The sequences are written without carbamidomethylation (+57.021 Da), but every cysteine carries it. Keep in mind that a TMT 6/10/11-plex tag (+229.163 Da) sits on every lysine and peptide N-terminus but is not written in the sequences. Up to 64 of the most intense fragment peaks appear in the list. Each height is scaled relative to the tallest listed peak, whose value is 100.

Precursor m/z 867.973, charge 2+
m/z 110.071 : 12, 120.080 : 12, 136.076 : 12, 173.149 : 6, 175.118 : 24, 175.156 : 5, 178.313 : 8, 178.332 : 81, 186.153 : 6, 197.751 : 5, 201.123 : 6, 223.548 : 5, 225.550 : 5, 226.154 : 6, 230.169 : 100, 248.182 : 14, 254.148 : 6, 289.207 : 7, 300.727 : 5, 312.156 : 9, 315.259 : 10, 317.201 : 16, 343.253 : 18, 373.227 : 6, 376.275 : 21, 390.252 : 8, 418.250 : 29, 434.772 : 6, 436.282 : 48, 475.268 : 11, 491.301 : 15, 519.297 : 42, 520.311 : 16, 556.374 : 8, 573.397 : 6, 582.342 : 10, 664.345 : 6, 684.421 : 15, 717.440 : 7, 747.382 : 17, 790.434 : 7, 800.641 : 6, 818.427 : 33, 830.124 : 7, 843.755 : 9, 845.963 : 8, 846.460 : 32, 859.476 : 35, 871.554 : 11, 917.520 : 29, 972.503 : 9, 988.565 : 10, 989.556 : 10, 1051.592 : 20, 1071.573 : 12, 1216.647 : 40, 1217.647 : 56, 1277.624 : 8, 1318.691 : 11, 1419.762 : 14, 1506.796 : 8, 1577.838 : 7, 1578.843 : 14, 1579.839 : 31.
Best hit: STTPMAPGVFLTQR - 99%
Modifications: only the fixed ones; Molecular formula: C74[13C]4H128N19[15N]O22S; Calculated mass: 1733.9337 Da; Share of listed intensity explained: 44%; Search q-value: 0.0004; Protein's organism: Homo sapiens
Fragment assignments:
175.12 y(1)
917.52 y(8)
988.57 y(9)
1216.65 y(11)
317.20 b(1)
418.25 b(2)
519.30 b(3)
747.38 b(5)
818.43 b(6)
972.50 b(8)
1071.57 b(9)
289.21 a(1)
390.25 a(2)
491.30 a(3)
790.43 a(6)
254.15 internal-PGV
120.08 imm. F
230.17 cleaved tag
1217.65 y(11) isotope

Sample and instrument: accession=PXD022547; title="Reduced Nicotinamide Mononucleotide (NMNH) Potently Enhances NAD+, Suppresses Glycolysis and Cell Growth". Material from Homo sapiens was analysed. Sample conditions: material: cultured cells. The proteins underwent trypsin digestion. Fragmentation was carried out by HCD, with Orbitrap Fusion Lumos as the instrument.